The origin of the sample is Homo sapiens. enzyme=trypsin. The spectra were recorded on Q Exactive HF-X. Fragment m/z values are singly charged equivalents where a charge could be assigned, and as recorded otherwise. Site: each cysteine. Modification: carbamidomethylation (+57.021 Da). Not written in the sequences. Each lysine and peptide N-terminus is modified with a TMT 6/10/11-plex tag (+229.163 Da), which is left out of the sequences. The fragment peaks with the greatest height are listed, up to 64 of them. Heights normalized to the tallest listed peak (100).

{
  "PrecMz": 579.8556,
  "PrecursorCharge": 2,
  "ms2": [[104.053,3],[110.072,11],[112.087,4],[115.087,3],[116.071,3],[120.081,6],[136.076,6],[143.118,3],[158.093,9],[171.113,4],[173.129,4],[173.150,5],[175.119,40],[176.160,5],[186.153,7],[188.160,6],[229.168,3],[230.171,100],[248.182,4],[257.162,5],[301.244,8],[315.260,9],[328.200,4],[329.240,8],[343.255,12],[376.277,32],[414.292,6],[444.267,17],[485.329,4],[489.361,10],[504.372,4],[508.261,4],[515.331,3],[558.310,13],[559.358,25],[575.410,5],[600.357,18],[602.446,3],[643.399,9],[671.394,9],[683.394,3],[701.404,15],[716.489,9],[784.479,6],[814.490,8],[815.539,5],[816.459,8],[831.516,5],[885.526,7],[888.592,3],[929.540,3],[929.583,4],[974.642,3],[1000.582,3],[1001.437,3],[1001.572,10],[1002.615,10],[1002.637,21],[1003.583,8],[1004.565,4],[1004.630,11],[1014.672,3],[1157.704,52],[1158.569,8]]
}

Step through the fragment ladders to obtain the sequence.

The uncharged mass of the precursor at m/z 579.8556 (2+) is 1157.697 Da.

We read the y series from the C-terminus, starting from water plus a proton (19.018):
y1 175.119: +156.101 = R
y? 559.358: +384.239 = residues not identified by this step
y? 816.459: +257.101 = a gap (could be A + W, or C(+57.02) + P, or E + Q, in either order)
From the last y ion to the whole peptide (MH+): 342.24 = L/I with the terminal +229.16

Beginning at a proton (1.007), read the b ions from the N-terminus:
b1 343.255: +342.248 = L/I with the terminal +229.16
b2 414.292: +71.037 = A
b3 485.329: +71.037 = A
b4 600.357: +115.028 = D
b5 701.404: +101.047 = T
b6 814.490: +113.086 = L/I
b7 885.526: +71.036 = A
From the final b ion to the full peptide (MH+, water subtracted): 255.17 = a gap (could be R + V, in either order)

Across the two ladders, b 885.526 to the complement of y 175.119: 99.07 = V

Spectrum assigned to LAADTLAVR (calc. 1157.697 Da). The steps do not tell L from I, so the letters chosen there are not shown by the ladders.

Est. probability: 0.99
Explained peaks:
175.119 → y1
559.358 → y5
816.459 → y8
343.255 → b1
414.292 → b2
485.329 → b3
600.357 → b4
701.404 → b5
814.490 → b6
885.526 → b7
158.093 → y1-NH3
257.162 → y2-NH3
328.200 → y3-NH3
683.394 → b5-H2O
315.260 → a1
112.087 → imm(R-NH3)
230.171 → intact tag